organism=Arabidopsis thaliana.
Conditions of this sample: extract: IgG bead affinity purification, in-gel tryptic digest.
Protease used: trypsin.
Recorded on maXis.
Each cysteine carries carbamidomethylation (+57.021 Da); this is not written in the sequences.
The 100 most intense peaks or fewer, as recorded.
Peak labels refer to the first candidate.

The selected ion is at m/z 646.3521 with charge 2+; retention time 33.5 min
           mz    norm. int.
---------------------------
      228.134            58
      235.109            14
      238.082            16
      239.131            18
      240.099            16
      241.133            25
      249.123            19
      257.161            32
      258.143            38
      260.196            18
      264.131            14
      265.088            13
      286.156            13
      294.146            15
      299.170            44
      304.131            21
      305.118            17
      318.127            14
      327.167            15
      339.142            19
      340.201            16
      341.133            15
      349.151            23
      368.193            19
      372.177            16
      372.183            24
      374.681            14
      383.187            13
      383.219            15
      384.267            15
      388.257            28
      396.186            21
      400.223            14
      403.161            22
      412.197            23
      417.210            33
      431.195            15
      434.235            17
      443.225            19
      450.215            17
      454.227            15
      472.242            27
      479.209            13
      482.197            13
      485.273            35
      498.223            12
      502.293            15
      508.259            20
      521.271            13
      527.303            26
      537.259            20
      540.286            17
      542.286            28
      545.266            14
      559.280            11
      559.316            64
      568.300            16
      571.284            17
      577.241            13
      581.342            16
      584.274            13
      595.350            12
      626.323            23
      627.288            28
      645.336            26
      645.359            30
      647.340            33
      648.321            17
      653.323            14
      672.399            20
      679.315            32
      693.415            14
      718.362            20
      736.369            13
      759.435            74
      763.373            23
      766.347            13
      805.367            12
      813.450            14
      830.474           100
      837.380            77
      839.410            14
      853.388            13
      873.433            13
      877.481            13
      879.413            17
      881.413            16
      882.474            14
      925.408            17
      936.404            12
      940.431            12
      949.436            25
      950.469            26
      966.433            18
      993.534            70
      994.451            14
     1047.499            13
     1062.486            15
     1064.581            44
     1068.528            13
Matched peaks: 388.257 = y3, 502.293 = y4, 559.316 = y5, 672.399 = y6, 759.435 = y7, 830.474 = y8, 993.534 = y9, 1064.581 = y10, 228.134 = b2, 299.170 = b3, 257.161 = y2-H2O, 258.143 = y2-NH3, 485.273 = y4-NH3, 542.286 = y5-NH3, 813.450 = y8-NH3, 349.151 = int(NAY)
What it could be: {"INAYASLGNLQK": "near certain, 99%"}
PTMs: none
Calculated mass: 1290.6932 Da
Error: -2.7 ppm
Intensity explained: 31%
Bonds covered: 8 of 11
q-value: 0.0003
Observed mass: 1290.690 Da